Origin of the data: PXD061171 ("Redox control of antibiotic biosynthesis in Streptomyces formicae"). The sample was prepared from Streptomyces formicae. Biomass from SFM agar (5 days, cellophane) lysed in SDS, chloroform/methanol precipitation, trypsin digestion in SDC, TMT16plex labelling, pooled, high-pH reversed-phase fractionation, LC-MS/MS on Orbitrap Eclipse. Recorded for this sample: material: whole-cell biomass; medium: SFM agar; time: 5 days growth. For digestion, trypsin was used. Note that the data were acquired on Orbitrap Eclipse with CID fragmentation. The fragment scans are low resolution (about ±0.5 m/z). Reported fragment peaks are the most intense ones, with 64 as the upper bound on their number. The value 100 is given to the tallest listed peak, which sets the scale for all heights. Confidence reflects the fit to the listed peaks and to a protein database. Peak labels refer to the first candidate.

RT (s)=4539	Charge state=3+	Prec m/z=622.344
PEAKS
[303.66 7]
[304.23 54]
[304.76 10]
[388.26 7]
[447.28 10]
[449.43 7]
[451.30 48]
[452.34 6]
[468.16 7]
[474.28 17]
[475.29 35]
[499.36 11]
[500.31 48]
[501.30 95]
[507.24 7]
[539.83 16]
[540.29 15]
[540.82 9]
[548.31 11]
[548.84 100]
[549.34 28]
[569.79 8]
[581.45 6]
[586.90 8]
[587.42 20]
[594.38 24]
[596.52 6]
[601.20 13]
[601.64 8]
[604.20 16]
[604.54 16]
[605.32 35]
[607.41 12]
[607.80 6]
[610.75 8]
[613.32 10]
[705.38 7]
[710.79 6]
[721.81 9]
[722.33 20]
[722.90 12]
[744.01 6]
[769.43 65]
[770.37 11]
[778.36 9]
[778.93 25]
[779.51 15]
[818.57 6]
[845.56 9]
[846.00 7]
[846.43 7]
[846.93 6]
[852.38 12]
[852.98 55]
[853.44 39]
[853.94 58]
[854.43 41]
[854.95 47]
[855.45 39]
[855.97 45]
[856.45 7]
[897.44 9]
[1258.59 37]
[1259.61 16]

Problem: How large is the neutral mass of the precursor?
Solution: By the relation M = (m/z − 1.00728) × 3, M is 1864.010 Da.

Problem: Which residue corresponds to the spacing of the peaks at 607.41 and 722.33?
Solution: Delta = 114.92; match: aspartate (D) (residue mass 115.03).

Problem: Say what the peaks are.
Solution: 607.41 -> y2+ +K(+304.21)R; 304.23 -> y2++; 722.33 -> y3+ +D; 548.84 -> y6++ +QFV; 468.16 -> b1+ +(+304.21)-Y; 769.43 -> b3+ +WD; 897.44 -> b4+ +Q; 449.43 -> b4++; 1258.59 -> b7+ +FVD; 846.00 -> b8++ +K(+304.21); 705.38 -> y3-NH3+; 539.83 -> y6-H2O++; 770.37 -> b3+ iso1; 1259.61 -> b7+ iso1

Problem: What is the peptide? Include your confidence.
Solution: {"(+304.21)-YWDQFVDK(+304.21)R": "probable, 85%", "anything else": "outside chance, 15%"}

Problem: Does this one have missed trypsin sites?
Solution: missed=1; after K8.

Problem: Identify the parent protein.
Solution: Secreted protein (KY5_0992, A0A291Q2L7), residues 97 to 105.

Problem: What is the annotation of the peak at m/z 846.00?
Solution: m/z 846.00 is assigned as b8++, that is, the first 8 residues (YWDQFVDK), charge 2+.